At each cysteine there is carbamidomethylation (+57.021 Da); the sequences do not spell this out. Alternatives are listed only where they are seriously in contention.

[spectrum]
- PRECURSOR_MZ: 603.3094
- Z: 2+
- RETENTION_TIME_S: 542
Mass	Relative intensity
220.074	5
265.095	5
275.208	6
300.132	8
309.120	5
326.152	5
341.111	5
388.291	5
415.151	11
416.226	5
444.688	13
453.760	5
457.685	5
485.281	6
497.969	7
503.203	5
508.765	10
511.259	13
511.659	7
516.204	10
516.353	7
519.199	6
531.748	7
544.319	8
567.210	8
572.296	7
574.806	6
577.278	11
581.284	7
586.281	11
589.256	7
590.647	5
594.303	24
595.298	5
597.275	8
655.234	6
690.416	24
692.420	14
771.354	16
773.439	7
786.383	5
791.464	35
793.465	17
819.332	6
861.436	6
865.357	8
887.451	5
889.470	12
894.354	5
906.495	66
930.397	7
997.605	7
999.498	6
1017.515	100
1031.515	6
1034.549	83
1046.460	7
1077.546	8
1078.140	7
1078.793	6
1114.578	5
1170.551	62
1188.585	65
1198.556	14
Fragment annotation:
- 690.416: y6
- 906.495: y8
- 1034.549: y9
- 574.806: y10^2+
- 300.132: b3
- 516.204: b5
- 544.319: y5-18
- 889.470: y8-17
- 1017.515: y9-17
- 508.765: y9-18^2+
- 594.303: prec-18^2+
Candidates:
1. GNQESKKADTK (highly likely, 90%)
Formula: C48H84N16O20 | Calculated monoisotopic mass: 1204.6048 Da | Matched intensity: 40% | Bond coverage: 4 of 10 | From protein: Tenascin-N (TNN, Q9UQP3) | Taxon: Homo sapiens | Order not shown by the fragments: E4-S5, K6-K11

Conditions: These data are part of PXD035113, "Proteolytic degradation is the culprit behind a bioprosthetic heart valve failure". The sample was taken from Homo sapiens. Digestion: trypsin. Source instrument: maXis.